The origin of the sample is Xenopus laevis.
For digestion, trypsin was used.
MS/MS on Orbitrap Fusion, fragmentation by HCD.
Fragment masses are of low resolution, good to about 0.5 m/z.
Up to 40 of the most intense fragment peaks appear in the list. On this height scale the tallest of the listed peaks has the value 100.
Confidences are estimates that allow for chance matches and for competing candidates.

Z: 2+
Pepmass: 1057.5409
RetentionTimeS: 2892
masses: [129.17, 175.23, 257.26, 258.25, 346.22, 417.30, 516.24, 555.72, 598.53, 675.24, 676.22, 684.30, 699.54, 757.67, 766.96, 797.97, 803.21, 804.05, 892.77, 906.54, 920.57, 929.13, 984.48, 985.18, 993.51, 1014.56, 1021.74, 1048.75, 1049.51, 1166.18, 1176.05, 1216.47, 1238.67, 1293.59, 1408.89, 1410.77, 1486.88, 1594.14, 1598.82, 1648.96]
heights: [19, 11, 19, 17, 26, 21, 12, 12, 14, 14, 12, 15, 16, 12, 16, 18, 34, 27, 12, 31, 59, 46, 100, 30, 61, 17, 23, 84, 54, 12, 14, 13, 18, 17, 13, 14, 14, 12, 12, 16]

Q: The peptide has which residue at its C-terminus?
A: K (lysine).

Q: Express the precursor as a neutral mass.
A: The value is 2113.067 Da, the product of (m/z − 1.00728) and 2.

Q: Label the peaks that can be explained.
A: 984.48 b18²⁺ or y18-H2O²⁺, 1048.75 precursor-H2O²⁺, 993.51 y18²⁺, 920.57 b17²⁺, 929.13 y17²⁺, 346.22 y3, 417.30 y4, 129.17 y1-H2O, 257.26 y2-H2O, 1293.59 b12-NH3, 1014.56 y9-NH3, 675.24 y6, 516.24 b4, 1598.82 y15, 757.67 b6

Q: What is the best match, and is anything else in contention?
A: KEEELQAALARAEEEAAQK
Assignment confidence: secure